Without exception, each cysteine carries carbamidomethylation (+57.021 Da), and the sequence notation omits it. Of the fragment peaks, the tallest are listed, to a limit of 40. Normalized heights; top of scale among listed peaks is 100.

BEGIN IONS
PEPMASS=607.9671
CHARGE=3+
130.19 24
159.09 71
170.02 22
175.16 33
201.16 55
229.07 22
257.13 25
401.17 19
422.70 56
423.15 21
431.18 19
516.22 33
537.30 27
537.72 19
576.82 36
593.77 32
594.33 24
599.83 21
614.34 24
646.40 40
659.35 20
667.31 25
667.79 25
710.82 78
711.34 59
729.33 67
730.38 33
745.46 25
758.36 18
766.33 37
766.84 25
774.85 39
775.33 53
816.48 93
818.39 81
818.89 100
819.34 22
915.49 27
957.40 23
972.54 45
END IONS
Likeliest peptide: WSQSFINDGRDEIVR [99%]
PTMs: none
Chemical formula: C79H120N24O26
Calculated monoisotopic mass: 1820.8806 Da
Precursor error: -0.6 ppm
Intensity explained: 36%
Cleavages seen: 8 of 14
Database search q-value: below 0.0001
Protein: Glycosyl transferase, family 2 (Tery_3238, Q10ZH1)
Precursor neutral mass: 1820.879 Da
Order taken from the database: S2-Q3, N7-D8, G9-D11, E12-V14
Peak labels: 159.09 [imm. W]; 175.16 [y1]; 257.13 [y2-NH3 or b2-NH3]; 422.70 [y7²⁺]; 516.22 [y4]; 537.30 [y9²⁺]; 593.77 [y10²⁺]; 614.34 [y5-NH3]; 667.79 [y11²⁺]; 710.82 [y12²⁺]; 774.85 [y13²⁺ or b13²⁺]; 818.89 [y14²⁺]

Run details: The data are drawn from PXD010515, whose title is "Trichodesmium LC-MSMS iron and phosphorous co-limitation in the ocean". The analysed material came from Trichodesmium erythraeum IMS101. Sample details: strain: IMS101. Protease used: trypsin. Mass spectrometer used: Orbitrap Fusion. Fragment tolerance: 0.5 m/z.